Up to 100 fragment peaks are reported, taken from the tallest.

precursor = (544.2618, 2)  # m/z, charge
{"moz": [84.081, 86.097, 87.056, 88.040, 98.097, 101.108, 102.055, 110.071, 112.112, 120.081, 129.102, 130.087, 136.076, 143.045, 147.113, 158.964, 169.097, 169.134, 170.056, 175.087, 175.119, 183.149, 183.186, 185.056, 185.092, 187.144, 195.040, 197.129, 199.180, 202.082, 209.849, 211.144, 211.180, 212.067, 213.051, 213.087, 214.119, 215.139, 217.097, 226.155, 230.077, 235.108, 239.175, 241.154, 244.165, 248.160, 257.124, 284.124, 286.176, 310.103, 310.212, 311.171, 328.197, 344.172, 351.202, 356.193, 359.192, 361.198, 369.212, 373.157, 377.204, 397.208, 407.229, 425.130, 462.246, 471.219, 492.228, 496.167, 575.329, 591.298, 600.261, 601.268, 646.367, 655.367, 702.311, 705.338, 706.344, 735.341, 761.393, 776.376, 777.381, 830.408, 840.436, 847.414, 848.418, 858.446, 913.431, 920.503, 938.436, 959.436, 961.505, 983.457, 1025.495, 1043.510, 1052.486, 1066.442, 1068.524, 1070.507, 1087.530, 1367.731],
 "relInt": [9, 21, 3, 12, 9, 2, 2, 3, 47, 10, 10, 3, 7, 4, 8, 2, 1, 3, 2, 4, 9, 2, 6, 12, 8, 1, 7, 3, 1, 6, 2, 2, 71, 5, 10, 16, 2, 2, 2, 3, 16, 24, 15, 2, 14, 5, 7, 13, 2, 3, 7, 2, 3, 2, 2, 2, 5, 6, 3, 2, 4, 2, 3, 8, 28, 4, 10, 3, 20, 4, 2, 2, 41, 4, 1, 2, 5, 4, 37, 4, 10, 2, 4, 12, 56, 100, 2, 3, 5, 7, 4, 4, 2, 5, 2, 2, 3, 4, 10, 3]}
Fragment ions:
175.119 → y1
361.198 → y2
462.246 → y3
575.329 → y4
646.367 → y5
761.393 → y6
858.446 → y7
230.077 → b2
344.172 → y2-NH3
840.436 → y7-H2O
212.067 → b2-H2O
213.051 → b2-NH3
310.103 → b3-NH3
425.130 → b4-NH3
496.167 → b5-NH3
88.040 → a1
202.082 → a2
284.124 → int(PDA)
286.176 → int(AIT)
397.208 → int(PDAI)
86.097 → Imm-L/I
87.056 → Imm-N
Top hit: DNPDAITWR [secure, 99%]
Modified residues: none; Chemical formula: C47H70N14O16; Precursor mass error: -0.3 ppm; Matched intensity: 39%; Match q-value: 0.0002; Source protein: Late embryogenesis abundant protein LEA-2 subgroup domain-containing protein (NVIE_013120, A0A060HQV1); Residues whose order the peaks leave open: D1-N2

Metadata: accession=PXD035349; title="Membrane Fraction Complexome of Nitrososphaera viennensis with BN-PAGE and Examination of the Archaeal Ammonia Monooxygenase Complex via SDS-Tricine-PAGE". The analysed material came from Nitrososphaera viennensis EN76. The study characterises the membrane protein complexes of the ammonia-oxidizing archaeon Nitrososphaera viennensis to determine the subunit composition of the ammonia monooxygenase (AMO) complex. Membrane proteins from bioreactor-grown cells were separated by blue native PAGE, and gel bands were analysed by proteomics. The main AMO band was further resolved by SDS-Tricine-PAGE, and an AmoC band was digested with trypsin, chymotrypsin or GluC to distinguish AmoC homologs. Sample conditions: strain: EN76; material: membrane fraction; medium: freshwater medium with ammonium chloride and pyruvate; setting: continuous bioreactor culture; extract: n-dodecyl-beta-D-maltoside solubilised membrane proteins, gel bands. Digestion: trypsin. The spectra were recorded on Q Exactive HF. Fragments with a clear isotope pattern were recalculated as singly charged ions.